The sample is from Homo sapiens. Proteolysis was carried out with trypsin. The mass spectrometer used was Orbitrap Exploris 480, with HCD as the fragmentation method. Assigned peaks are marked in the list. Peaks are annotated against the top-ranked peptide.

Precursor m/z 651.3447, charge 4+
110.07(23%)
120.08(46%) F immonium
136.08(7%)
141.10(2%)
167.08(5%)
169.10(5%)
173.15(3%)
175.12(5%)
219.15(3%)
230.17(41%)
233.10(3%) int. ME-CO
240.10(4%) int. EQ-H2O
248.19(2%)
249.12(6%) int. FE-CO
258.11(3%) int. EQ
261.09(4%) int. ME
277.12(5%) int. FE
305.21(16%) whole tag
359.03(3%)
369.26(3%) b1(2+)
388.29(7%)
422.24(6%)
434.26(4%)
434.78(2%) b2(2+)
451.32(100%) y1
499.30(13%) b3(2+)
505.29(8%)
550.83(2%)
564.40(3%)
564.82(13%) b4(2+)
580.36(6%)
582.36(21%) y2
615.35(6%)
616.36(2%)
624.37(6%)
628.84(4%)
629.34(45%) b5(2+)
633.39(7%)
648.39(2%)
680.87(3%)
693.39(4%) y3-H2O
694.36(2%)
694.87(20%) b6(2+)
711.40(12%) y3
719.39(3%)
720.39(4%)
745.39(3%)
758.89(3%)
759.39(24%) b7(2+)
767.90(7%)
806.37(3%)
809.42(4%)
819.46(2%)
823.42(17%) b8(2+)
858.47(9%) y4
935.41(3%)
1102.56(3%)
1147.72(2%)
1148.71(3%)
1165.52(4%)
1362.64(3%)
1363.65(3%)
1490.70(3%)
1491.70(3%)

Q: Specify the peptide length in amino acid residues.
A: Its length is 13 residues.

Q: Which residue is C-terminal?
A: Lysine, K.

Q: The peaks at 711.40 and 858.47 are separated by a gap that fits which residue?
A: Observed 147.07, residue mass 147.07, matched to phenylalanine (F).

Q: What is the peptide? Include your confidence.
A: {"[TMTpro]-K[TMTpro]MEMEMEQVFEMK[TMTpro]": "secure"}

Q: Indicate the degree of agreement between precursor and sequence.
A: The theoretical m/z is 651.3447, which gives an error of 0.0 ppm.

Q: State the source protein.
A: Septin-7 (SEPTIN7, Q16181), residues 352 to 364.